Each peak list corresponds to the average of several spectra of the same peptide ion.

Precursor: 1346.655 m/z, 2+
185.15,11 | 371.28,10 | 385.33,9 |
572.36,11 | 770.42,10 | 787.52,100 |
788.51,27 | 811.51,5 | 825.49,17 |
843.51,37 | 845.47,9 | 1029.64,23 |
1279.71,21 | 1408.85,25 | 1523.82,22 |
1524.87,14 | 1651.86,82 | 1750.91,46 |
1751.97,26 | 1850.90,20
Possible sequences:
1. TEEVLDGVVVGADESYELPVVDMAR (confidence 0.90)
Formula: C116H186N28O43S
Calculated mass: 2691.2949 Da
Share of listed intensity explained: 88%
Order not shown by the fragments: T1-L5, D6-V8, G11-A12, S15-Y16, E17-L18, P19-R25
Peak labels:
572.36	b5+
770.42	y7-NH3+
787.52	y7+
788.51	y7+ M+1
825.49	b8-H2O+
843.51	b8+
1029.64	y9+
1279.71	y11+
1408.85	y12+
1523.82	y13+
1524.87	y13+ M+1
1651.86	y15+
1750.91	y16+
1751.97	y16+ M+1

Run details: The sample was obtained from Zea mays. The spectra were recorded with HCD fragmentation. Fragments were measured at unit resolution, so match them within 0.5 m/z.